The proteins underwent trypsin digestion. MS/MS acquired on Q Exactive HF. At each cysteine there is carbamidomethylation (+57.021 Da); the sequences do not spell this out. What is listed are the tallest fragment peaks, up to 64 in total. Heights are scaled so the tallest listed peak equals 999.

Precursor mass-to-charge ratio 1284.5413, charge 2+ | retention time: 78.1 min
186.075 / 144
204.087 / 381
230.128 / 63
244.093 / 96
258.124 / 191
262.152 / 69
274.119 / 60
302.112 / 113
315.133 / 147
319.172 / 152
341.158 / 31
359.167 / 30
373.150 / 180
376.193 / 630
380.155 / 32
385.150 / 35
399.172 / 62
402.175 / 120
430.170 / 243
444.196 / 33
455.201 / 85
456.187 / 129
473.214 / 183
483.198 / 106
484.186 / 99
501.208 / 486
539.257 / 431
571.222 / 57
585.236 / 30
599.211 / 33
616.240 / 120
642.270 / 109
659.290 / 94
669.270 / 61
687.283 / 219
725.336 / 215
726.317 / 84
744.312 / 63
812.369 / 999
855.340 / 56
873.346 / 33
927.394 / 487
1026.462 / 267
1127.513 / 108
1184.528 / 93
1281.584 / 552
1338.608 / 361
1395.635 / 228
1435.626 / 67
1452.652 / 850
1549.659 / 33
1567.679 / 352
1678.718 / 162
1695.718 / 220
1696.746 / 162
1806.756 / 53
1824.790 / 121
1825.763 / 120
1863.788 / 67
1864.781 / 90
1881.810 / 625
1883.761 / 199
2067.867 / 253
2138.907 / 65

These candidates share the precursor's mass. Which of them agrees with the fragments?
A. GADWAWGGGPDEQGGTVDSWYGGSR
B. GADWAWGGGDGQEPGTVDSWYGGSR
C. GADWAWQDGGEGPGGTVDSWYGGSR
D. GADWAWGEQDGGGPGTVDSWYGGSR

Answer: D, GADWAWGEQDGGGPGTVDSWYGGSR. The number of matched b and y ions is 19 for A, 20 for B, 19 for C and 26 for D.

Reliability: high, 99%
Annotation: 230.128 is internal WA-CO, 244.093 is b3, 258.124 is internal WA, 262.152 is y2, 274.119 is internal SW, 302.112 is internal DW, 319.172 is y3, 359.167 is y4-NH3, 373.150 is internal ADW, 376.193 is y4, 402.175 is a4, 430.170 is b4, 473.214 is a5, 483.198 is b5-H2O, 501.208 is b5, 539.257 is y5, 659.290 is a6, 669.270 is b6-H2O, 687.283 is b6, 725.336 is y6, 744.312 is b7, 812.369 is y7, 855.340 is b8-H2O, 873.346 is b8, 927.394 is y8, 1026.462 is y9, 1127.513 is y10, 1184.528 is y11, 1281.584 is y12, 1338.608 is y13, 1395.635 is y14, 1435.626 is y15-NH3, 1452.652 is y15, 1549.659 is y16-H2O, 1567.679 is y16, 1678.718 is y17-NH3, 1695.718 is y17, 1806.756 is y18-H2O, 1824.790 is y18, 1825.763 is b19-H2O, 1863.788 is y19-H2O, 1864.781 is y19-NH3, 1881.810 is y19, 2067.867 is y20, 2138.907 is y21